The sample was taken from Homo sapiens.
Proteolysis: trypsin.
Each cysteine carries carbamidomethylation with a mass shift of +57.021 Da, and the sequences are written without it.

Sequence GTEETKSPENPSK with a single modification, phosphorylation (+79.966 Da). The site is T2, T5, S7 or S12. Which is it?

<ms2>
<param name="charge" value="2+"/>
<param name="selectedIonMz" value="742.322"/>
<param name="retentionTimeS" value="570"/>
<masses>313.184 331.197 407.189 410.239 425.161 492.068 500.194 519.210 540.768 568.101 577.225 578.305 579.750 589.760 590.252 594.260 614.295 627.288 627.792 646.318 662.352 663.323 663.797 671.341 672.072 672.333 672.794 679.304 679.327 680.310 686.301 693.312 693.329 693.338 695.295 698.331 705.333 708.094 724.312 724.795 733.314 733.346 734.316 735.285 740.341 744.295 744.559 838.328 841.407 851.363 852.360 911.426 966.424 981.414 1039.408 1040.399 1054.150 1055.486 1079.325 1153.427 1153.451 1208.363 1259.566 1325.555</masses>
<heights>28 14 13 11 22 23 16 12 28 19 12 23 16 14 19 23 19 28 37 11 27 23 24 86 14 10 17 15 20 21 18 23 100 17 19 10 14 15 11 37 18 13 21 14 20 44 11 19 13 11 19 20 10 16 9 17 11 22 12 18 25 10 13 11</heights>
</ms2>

S7, not T5, is consistent with y7 at 838.328 and y8 at 966.424. y7 at 838.328, y8 at 966.424 and y11 at 1325.555: consistent with S7, not with T2. With the modification on S7 there is a fit to y3 at 331.197, y6 at 671.341 and b10 at 1153.451; with it on S12 there is not. Answer: S7 (GTEETKS(+79.97)PENPSK).

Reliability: very strong, 99%
Assigned peaks: 313.184 -> y3-H2O; 331.197 -> y3; 500.194 -> b5-H2O; 577.225 -> b10²⁺; 589.760 -> y10-H2O²⁺; 590.252 -> y10-NH3²⁺; 614.295 -> y11-H3PO4²⁺; 671.341 -> y6; 693.329 -> parent-H3PO4²⁺; 733.314 -> parent-H2O²⁺; 838.328 -> y7; 966.424 -> y8; 1039.408 -> b9; 1153.451 -> b10; 1325.555 -> y11